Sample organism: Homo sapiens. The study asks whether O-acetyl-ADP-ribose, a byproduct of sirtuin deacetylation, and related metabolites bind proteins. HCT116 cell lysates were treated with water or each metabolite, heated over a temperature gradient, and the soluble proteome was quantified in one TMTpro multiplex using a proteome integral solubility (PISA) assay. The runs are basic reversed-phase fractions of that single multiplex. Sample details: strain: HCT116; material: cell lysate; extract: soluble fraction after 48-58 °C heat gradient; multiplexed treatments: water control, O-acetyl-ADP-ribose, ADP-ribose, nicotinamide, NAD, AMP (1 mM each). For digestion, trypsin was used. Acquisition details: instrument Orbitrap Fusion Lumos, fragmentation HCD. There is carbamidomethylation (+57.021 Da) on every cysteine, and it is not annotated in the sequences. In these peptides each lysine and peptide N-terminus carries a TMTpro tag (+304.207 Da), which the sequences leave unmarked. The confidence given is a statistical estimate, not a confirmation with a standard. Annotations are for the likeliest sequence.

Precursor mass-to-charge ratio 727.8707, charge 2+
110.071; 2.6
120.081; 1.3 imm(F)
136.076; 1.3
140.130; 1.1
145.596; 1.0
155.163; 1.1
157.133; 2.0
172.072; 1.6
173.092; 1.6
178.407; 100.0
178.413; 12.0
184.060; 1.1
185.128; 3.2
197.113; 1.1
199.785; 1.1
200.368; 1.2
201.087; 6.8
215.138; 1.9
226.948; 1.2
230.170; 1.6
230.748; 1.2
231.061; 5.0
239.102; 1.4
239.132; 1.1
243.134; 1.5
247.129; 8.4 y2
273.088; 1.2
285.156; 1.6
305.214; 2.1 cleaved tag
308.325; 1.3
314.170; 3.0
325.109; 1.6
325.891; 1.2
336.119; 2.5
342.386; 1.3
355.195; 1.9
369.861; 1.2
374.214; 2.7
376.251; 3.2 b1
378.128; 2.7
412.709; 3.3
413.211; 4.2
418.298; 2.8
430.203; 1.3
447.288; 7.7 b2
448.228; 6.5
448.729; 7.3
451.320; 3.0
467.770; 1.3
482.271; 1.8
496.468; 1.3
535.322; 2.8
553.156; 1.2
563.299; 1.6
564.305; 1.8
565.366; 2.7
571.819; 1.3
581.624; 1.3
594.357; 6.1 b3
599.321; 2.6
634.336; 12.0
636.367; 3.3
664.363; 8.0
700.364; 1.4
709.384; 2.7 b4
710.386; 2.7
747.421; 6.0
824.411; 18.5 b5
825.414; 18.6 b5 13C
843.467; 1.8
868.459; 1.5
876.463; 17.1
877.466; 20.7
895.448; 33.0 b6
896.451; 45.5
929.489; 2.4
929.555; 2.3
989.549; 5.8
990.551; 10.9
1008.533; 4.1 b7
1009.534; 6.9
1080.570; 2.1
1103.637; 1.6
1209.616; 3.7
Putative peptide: AAFDDAIAELD (0.99)
PTMs: only the fixed ones; Elemental formula: C58[13C]7H100N12[15N]2O23; Theoretical neutral mass: 1453.7261 Da; Precursor error: +0.5 ppm; Matched intensity: 22%; Backbone bonds with an ion: 8 of 10; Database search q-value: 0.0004; Protein match: 14-3-3 protein epsilon (YWHAE, P62258); Species: Homo sapiens; Cleavage: one end was not made by the enzyme; Order not fixed by the main ion series: A8-E9, L10-D11